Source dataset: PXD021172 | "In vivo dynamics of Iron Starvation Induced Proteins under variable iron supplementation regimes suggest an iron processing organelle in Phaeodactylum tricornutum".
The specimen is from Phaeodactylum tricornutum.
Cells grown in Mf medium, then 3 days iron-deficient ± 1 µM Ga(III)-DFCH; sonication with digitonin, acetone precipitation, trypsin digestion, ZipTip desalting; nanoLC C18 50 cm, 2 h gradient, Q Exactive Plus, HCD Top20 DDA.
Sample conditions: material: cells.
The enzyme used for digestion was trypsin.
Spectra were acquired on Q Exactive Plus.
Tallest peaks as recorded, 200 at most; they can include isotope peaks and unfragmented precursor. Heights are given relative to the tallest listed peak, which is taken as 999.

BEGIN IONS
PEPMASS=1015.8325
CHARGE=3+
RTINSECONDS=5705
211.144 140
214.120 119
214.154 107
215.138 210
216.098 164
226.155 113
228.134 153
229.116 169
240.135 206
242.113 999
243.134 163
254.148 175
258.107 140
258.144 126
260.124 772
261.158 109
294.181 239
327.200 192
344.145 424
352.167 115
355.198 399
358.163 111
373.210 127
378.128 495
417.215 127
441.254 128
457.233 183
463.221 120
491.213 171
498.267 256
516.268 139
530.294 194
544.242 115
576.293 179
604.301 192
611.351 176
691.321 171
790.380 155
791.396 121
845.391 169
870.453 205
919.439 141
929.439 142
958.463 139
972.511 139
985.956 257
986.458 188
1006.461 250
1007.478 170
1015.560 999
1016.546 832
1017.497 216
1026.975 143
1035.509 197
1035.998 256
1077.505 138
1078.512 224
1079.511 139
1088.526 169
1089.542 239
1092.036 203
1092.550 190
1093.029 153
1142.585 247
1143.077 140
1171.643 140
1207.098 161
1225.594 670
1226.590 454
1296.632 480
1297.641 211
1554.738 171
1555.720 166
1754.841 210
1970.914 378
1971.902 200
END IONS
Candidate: TGTLFDDIIVTDSLEEAHAFAQETFFK
Probability: 99%
Alternative assignments: none found
Chemical formula: C139H205N31O46
Precursor error: +3.3 ppm
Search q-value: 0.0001
Precursor neutral mass: 3044.476 Da
Order taken from the database: T1-T3, F5-I8, T11-D12, S13-L14, A21-T24, F26-K27
Peak identities:
m/z 215.138: internal TL
m/z 242.113: b3-H2O
m/z 243.134: internal LE
m/z 258.107: internal QE
m/z 260.124: b3
m/z 261.158: internal LF
m/z 294.181: y2
m/z 344.145: internal DDI
m/z 355.198: b4-H2O
m/z 373.210: b4
m/z 378.128: internal FDD
m/z 441.254: y3
m/z 457.233: internal DDII
m/z 491.213: internal LFDD
m/z 604.301: y10-H2O^2+
m/z 845.391: b8-H2O
m/z 870.453: y7
m/z 985.956: y17^2+
m/z 986.458: y17^2+ 13C
m/z 1017.497: y8
m/z 1026.975: y18-NH3^2+
m/z 1035.509: y18^2+
m/z 1088.526: y9
m/z 1092.036: y19^2+
m/z 1225.594: y10
m/z 1226.590: y10 13C
m/z 1296.632: y11
m/z 1297.641: y11 13C
m/z 1554.738: y13
m/z 1754.841: y15
m/z 1970.914: y17
m/z 1971.902: y17 13C